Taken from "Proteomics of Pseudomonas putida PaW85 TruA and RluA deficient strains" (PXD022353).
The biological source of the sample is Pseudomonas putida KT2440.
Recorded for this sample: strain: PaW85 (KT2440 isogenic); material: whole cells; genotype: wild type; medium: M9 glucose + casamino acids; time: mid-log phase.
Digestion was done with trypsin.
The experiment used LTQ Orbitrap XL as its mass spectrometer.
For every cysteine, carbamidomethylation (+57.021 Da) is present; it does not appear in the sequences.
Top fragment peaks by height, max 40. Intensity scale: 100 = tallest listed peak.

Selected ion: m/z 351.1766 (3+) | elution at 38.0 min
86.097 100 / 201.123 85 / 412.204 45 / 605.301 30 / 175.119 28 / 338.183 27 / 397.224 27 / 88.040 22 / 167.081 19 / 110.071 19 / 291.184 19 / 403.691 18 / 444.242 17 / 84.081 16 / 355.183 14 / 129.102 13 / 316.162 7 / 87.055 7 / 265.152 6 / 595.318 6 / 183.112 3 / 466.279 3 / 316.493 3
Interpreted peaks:
84.081  imm K-NH3
86.097  imm L/I
87.055  imm N
88.040  a1
175.119  y1
201.123  a2
338.183  y2
355.183  y5++
403.691  y6-NH3++
412.204  y6++
466.279  y3
595.318  y4
Putative peptide: DLNNEKYR
Reliability: 0.99
Close rivals: none found
Calculated monoisotopic mass: 1050.5094 Da; Error: -1.4 ppm; Explained intensity: 70%; Backbone bonds with an ion: 6 of 7; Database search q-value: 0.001; Neutral mass: 1050.508 Da